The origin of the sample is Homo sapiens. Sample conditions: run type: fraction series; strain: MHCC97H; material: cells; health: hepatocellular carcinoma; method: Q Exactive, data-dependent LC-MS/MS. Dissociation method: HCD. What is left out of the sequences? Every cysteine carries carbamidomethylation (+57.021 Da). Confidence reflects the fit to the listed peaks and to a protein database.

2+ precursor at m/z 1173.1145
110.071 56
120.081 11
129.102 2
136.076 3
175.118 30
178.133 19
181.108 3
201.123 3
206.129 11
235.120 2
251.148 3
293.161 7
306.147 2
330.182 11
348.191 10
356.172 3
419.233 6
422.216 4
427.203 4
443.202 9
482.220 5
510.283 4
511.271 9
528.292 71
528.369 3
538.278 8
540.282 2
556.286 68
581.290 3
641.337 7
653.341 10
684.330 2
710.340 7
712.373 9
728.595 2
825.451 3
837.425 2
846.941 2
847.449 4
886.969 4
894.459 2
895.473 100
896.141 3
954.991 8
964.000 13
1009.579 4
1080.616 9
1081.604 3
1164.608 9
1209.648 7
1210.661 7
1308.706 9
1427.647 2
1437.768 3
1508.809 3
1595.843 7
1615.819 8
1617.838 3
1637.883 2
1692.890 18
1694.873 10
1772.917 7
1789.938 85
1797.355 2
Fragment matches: y17++ = 895.473, y17 = 1789.938, a5 = 528.292, b5 = 556.286, immonium H = 110.071, y1 = 175.118, y16 = 1692.890, y18++ = 964.000, immonium F = 120.081, b3-H2O = 330.182, b6 = 653.341, b3 = 348.191, p-NH3++ = 1164.608, internal SFAH = 443.202, y10 = 1080.616, y6 = 712.373, y18-H2O++ = 954.991, b5-H2O = 538.278, y11 13C = 1210.661, y5 = 641.337, y11 = 1209.648, y15 = 1595.843, y17-NH3 = 1772.917, b4 = 419.233, internal PPSAE = 482.220, y3 = 427.203, y17-NH3++ = 886.969, y9 = 1009.579, y16++ 13C = 847.449, y7 = 825.451, y13 = 1437.768, internal LH = 251.148, b2 = 201.123, y14 = 1508.809, internal PPSAEV = 581.290, internal FAH = 356.172, b8 = 837.425, b18-H2O++ = 894.459, y16++ = 846.941, internal SFA = 306.147, y4 = 540.282, internal HP = 235.120
Putative peptide: LSFAHPPSAEVEAIALATLHDR
Conf.: 0.99
Chemical formula: C105H165N29O32
Precursor mass error: -1.3 ppm
Explained intensity: 84%
Bond coverage: 17 of 21
Protein match: Phosphoribosylformylglycinamidine synthase (PFAS, O15067)
Residues: 127-148
Precursor neutral mass: 2344.214 Da